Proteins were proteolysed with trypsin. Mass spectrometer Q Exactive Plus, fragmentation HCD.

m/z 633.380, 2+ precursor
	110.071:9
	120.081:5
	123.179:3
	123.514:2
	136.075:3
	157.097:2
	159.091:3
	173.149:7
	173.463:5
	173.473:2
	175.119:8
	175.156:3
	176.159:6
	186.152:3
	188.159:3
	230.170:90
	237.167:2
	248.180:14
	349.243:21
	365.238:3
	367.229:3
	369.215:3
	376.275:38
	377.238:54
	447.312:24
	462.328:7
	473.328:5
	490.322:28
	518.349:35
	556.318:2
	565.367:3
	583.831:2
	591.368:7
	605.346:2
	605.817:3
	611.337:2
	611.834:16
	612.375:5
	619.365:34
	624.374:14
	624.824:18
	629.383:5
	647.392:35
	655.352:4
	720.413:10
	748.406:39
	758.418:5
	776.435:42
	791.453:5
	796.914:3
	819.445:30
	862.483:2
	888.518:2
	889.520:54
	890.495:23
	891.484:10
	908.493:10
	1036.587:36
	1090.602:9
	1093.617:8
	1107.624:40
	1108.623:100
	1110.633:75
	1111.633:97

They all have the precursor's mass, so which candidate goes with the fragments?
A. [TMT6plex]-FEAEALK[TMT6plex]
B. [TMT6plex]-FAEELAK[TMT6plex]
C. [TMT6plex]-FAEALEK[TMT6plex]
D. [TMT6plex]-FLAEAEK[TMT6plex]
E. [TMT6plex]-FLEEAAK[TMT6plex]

E fits best. Matches (b and y ions) = 4 for A, 6 for B, 4 for C, 6 for D and 11 for E.

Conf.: confident
What each peak is:
mz,ion
120.08,imm F
230.17,intact tag
349.24,a_1
376.28,y_1
377.24,b_1
447.31,y_2
462.33,a_2
490.32,b_2
518.35,y_3
591.37,a_3
619.37,b_3
624.37,precursor-H2O++
629.38,y_4-H2O
647.39,y_4
720.41,a_4
748.41,b_4
758.42,y_5-H2O
776.44,y_5
791.45,a_5
819.45,b_5
889.52,y_6